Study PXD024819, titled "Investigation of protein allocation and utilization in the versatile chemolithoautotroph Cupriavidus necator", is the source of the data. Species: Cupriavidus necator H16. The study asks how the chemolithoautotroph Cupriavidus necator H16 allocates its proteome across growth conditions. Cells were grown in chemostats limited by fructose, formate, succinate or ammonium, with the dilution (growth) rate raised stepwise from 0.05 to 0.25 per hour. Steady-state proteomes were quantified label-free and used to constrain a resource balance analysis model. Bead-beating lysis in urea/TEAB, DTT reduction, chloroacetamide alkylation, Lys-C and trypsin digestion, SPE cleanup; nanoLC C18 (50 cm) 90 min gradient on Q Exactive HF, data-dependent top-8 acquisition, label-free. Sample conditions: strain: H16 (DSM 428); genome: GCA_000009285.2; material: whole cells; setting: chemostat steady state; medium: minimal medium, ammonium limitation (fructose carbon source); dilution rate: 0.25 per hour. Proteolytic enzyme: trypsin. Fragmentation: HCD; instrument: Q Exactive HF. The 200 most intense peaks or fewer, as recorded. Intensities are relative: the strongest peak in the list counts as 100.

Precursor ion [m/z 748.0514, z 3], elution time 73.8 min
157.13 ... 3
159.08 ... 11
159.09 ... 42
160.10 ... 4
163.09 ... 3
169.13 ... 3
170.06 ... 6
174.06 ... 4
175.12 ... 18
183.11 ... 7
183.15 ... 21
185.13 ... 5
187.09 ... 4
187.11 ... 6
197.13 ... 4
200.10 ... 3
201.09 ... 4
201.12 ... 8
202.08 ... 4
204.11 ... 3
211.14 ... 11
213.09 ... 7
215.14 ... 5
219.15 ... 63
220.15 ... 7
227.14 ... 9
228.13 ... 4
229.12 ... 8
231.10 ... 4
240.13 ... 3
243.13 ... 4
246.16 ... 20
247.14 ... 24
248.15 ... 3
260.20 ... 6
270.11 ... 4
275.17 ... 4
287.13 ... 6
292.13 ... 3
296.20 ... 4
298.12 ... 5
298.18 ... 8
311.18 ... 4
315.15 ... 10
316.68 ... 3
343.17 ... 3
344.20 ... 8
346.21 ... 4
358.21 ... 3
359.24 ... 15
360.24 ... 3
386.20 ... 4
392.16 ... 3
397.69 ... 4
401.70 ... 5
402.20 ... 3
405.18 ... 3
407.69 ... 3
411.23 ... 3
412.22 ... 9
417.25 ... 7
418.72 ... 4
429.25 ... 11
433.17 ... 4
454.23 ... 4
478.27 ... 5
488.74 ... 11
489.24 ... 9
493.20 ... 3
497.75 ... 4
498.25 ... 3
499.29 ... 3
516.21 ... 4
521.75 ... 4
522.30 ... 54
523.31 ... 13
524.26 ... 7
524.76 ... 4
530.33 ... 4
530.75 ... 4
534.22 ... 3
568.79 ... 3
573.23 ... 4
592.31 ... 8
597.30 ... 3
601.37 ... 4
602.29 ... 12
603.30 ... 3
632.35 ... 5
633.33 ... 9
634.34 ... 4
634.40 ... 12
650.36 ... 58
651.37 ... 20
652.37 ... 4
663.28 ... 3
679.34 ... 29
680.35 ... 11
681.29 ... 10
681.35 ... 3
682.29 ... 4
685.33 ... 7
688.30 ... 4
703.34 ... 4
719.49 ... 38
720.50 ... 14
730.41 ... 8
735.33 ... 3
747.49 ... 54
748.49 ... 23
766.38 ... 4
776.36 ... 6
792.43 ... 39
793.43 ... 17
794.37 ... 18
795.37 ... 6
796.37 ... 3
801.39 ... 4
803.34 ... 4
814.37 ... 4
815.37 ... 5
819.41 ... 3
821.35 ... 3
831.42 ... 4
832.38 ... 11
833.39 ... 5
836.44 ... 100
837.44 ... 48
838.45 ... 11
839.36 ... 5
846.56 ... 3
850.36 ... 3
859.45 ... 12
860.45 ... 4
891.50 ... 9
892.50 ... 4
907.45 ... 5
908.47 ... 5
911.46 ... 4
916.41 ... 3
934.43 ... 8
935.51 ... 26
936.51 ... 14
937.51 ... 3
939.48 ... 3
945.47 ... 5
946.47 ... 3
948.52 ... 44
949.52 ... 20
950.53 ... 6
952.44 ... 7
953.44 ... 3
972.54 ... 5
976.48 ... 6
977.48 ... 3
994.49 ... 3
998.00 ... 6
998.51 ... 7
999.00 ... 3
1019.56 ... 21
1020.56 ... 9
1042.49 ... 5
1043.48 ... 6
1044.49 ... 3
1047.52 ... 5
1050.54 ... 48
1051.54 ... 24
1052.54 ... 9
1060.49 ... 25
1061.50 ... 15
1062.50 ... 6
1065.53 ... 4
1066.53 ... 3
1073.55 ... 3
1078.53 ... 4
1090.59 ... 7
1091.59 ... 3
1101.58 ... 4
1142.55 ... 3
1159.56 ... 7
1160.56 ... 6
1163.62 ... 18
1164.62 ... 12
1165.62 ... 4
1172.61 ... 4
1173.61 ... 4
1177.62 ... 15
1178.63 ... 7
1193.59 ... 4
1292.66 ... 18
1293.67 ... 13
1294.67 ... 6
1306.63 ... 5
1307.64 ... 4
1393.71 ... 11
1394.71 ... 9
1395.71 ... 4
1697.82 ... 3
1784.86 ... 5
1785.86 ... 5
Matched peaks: 159.08 b2+ | 228.13 a3+ | 260.20 y2+ | 478.27 y4+ | 573.23 b6-H2O+ | 592.31 y5+ | 679.34 y6+ | 680.35 y6+ iso1 | 681.35 y6+ iso2 | 792.43 y7+ | 793.43 y7+ iso1 | 821.35 b8-H2O+ | 839.36 b8+ | 891.50 y8+ | 892.50 y8+ iso1 | 934.43 b9-H2O+ | 948.52 y9+ | 949.52 y9+ iso1 | 950.53 y9+ iso2 | 952.44 b9+ | 953.44 b9+ iso1 | 1019.56 y10+ | 1020.56 y10+ iso1 | 1047.52 b10-H2O+ | 1065.53 b10+ | 1066.53 b10+ iso1 | 1090.59 y11+ | 1091.59 y11+ iso1 | 1177.62 y12+ | 1178.63 y12+ iso1
Top candidate: SAPDGYTFLISAAGVISNSMIK
Conf.: near certain
Mods: none | Precursor mass error: -1.2 ppm | Intensity explained: 17% | Cleavages seen: 13 of 21 | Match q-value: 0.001